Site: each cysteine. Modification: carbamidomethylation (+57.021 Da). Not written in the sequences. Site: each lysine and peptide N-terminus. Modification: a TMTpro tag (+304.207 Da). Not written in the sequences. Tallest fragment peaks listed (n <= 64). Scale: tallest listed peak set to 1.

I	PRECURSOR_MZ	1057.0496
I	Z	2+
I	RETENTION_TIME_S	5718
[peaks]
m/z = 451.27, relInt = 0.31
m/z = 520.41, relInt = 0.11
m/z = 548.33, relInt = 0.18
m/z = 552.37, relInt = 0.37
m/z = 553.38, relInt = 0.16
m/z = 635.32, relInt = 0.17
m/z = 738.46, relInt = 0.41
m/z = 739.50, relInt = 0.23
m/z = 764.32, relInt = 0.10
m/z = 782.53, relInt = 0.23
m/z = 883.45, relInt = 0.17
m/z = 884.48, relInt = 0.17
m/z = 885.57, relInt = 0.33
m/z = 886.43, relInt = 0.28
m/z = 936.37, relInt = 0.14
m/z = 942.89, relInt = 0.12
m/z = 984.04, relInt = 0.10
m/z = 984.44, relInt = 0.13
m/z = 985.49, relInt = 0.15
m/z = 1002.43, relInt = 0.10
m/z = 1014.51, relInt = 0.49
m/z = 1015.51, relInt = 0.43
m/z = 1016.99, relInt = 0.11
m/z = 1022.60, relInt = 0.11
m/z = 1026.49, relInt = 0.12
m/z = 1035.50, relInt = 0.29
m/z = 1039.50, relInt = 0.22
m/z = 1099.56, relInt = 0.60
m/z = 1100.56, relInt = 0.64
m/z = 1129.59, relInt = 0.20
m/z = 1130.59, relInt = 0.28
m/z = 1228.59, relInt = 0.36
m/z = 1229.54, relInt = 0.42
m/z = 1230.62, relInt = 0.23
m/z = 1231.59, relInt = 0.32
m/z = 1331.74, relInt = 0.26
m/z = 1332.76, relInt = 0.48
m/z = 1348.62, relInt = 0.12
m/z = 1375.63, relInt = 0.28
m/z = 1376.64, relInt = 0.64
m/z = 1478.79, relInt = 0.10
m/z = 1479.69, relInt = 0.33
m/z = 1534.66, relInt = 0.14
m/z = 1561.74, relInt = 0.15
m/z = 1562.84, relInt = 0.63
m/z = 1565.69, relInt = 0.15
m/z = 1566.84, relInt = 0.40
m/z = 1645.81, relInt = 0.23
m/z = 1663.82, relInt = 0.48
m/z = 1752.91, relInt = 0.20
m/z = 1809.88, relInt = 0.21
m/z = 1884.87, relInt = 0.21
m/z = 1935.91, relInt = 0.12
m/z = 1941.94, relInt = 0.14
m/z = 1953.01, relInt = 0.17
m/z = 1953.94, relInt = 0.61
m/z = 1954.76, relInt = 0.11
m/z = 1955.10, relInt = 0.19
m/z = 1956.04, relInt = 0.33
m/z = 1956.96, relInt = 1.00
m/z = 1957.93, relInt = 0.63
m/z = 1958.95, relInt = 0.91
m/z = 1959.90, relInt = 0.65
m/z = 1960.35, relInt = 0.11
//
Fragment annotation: y1+ +K at 451.27 | y2+ +T at 552.37 | y3+ +W at 738.46 | y4+ +F at 885.57 | y5+ +E at 1014.51 | y6+ +D at 1129.59 | y7+ +T at 1230.62 | y8+ +T at 1331.74 | y9+ +F at 1478.79 | y10+ +S at 1565.69 | b2+ +GW at 548.33 | b3+ +S at 635.32 | b4+ +F at 782.53 | b5+ +T at 883.45 | b6+ +T at 984.44 | b7+ +D at 1099.56 | b8+ +E at 1228.59 | b9+ +F at 1375.63 | b10+ +W at 1561.74 | b4-H2O+ at 764.32 | a2+ at 520.41 | y2+ 13C at 553.38 | y3+ 13C at 739.50
Plausible peptides:
1) GWSFTTDEFWTK, very high, 99%
Elemental formula: C88[13C]14H143N17[15N]4O27 | Mass error: +1.6 ppm | Bonds covered: 10 of 11 | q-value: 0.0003 | From protein: Nucleotide pyrophosphatase (KY5_2995c, A0A291Q963) | Measured neutral mass: 2112.085 Da | Order not shown by the fragments: G1-W2

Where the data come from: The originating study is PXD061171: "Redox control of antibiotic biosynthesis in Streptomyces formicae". Sample species: Streptomyces formicae. Experimental condition: material: whole-cell biomass; medium: SFM agar; time: 5 days growth. Protease for the digest: trypsin. Fragment spectra were generated by CID and measured on Orbitrap Eclipse. Low-resolution MS/MS; allow 0.5 m/z on fragment masses.